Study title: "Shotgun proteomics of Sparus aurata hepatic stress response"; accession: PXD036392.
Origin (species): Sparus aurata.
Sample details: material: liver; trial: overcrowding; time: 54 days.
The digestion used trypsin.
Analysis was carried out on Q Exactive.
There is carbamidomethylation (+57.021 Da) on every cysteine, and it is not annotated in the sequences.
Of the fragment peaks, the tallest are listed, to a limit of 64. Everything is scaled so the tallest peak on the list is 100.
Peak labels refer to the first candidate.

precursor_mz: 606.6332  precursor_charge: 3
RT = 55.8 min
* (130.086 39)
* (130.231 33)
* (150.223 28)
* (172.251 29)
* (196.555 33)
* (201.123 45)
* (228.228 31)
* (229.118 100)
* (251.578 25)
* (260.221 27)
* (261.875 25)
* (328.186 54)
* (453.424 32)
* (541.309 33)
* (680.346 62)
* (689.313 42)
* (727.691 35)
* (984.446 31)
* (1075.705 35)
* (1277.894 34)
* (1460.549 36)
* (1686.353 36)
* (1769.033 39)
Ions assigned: 680.35 y6, 689.31 y12^2, 229.12 b2 +VE, 328.19 b3 +V, 201.12 a2
Putative IDs:
1. VEVLPPDEQMPSPHSR: 90%
Modifications: none; Elemental formula: C78H124N22O26S; Explained intensity: 34%; Cleavages seen: 4 of 15; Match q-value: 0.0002; Neutral mass: 1816.878 Da